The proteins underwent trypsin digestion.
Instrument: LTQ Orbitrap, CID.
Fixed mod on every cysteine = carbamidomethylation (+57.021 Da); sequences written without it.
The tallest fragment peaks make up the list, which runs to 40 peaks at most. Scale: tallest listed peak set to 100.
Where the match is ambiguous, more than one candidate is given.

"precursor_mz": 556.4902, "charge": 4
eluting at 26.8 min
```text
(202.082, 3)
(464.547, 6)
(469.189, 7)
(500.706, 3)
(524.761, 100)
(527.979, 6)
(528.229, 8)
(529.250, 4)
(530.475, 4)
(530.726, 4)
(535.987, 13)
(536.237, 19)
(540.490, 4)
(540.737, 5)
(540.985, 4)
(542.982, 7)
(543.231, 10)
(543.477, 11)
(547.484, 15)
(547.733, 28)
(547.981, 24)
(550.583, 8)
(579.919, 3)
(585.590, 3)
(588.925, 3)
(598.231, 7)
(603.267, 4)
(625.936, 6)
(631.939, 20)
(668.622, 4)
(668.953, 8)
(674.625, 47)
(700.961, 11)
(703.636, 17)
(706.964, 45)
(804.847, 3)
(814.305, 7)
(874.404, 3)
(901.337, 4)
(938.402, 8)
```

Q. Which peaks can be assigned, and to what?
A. y3 (469.189), y4 (598.231), y6 (814.305), y7 (901.337), y8++ (500.706), y13+++ (550.583), y14+++ (588.925), y15+++ (631.939), y16+++ (674.625), y17+++ (703.636), y17++++ (527.979), b2 (202.082), b15+++ (585.590), y15-H2O++ (938.402), b10-H2O++ (603.267), b14-NH3++ (804.847), precursor-CH4SO++++ (540.490), y17++++ isotope (528.229), precursor-CH4SO++++ isotope (540.737), precursor-CH4SO++++ 2nd isotope (540.985)

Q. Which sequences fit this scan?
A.
1. NSQEDLQDRHVSSEEM(ox)M(ox)R - firm